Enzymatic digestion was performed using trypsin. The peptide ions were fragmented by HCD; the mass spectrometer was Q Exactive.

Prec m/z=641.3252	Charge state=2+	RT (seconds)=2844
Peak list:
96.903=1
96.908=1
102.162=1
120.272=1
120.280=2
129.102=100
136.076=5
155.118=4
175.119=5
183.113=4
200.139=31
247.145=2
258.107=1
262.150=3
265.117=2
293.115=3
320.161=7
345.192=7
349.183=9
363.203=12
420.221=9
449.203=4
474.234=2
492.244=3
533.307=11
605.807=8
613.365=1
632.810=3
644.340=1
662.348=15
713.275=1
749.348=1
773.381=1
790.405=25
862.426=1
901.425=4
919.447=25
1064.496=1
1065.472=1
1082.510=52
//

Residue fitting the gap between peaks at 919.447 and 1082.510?
It works out to 163.063, which fits tyrosine (Y) (residue mass 163.063).

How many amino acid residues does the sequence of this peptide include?
Its length is 11 residues.

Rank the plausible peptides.
AKYEQELASSR
P(correct): 0.99

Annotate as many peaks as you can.
175.119 (y1), 262.150 (y2), 349.183 (y3), 420.221 (y4), 533.307 (y5), 662.348 (y6), 790.405 (y7), 919.447 (y8), 1082.510 (y9), 605.807 (y10²⁺), 200.139 (b2), 363.203 (b3), 492.244 (b4), 749.348 (b6), 862.426 (b7), 644.340 (y6-H2O), 773.381 (y7-NH3), 1064.496 (y9-H2O), 183.113 (b2-NH3), 345.192 (b3-H2O), 474.234 (b4-H2O), 632.810 (precursor-NH3²⁺), 258.107 (int(EQ)), 265.117 (int(YE-CO)), 293.115 (int(YE)), 136.076 (Imm-Y)

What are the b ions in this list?
b2, b3, b4, b6 and b7.